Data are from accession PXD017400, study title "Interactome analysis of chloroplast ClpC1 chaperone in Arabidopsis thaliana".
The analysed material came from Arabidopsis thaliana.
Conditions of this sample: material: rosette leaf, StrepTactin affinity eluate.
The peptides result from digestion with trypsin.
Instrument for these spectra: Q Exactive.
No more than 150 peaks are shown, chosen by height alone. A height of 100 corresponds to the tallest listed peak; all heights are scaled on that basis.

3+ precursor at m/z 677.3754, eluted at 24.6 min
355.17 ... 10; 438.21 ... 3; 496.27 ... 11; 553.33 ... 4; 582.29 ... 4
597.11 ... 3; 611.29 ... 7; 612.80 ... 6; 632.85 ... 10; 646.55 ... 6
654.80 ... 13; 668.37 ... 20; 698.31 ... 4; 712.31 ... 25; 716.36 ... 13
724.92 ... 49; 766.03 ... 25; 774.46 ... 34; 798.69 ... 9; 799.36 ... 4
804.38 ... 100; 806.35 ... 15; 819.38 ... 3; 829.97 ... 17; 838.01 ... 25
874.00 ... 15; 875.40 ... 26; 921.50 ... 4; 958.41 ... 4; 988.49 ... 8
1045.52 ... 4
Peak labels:
- b6, 582.29
- y10^2, 632.85
- y11^2, 668.37
- y12^2, 724.92
- y13^2, 774.46
- y14-17^2, 829.97
- y15^2, 874.00
- y7, 921.50
Call: [-17.0265]-QATAQVLASQKQLQNKYK (90%)
Mods: cyclisation to pyroglutamate on the N-terminus
Molecular formula: C89H148N26O28
Calculated monoisotopic mass: 2029.0956 Da
Share of listed intensity explained: 32%
Cleavages seen: 6 of 17
Precursor neutral mass: 2029.104 Da
Order not shown by the fragments: Q1-T3, A4-Q5, S9-K11, Q12-K18